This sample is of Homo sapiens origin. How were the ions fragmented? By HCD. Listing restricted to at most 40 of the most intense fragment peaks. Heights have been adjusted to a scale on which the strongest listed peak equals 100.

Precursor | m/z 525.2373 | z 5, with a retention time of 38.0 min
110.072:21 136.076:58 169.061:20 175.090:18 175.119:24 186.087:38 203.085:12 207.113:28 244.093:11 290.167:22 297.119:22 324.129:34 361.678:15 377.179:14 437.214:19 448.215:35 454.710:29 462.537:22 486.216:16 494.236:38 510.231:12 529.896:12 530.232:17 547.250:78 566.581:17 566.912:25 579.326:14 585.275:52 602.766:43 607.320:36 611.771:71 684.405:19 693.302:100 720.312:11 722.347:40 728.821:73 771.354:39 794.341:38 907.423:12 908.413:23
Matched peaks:
110.07: immonium H
136.08: immonium Y
169.06: b2-H2O
175.09: internal-MA-CO
175.12: y1
186.09: internal-QG
203.09: internal-MA
244.09: internal-DQ
324.13: b3
361.68: b7^2
377.18: y3
437.21: b4
448.22: y4
454.71: y7^2
462.54: y11^3
486.22: y12^3
494.24: b5
510.23: y8-NH3^2
529.90: y13^3
530.23: y13^3 M+1
547.25: y9^2
579.33: a6
585.28: y5
602.77: y10-H2O^2
607.32: b6
611.77: y10^2
693.30: y11^2
720.31: y12-NH3^2
722.35: b7
728.82: y12^2
771.35: y6
794.34: y13^2
907.42: b9
908.41: y7
Best hit: GEHIGLDQGQMAYEGQHWHASDR [confident]
Modifications: none
Chemical formula: C111H160N36O37S
Calculated mass: 2621.1466 Da
Precursor mass error: +1.3 ppm
Source protein: Prickle planar cell polarity protein 3 (PRICKLE3, O43900)
Species: Homo sapiens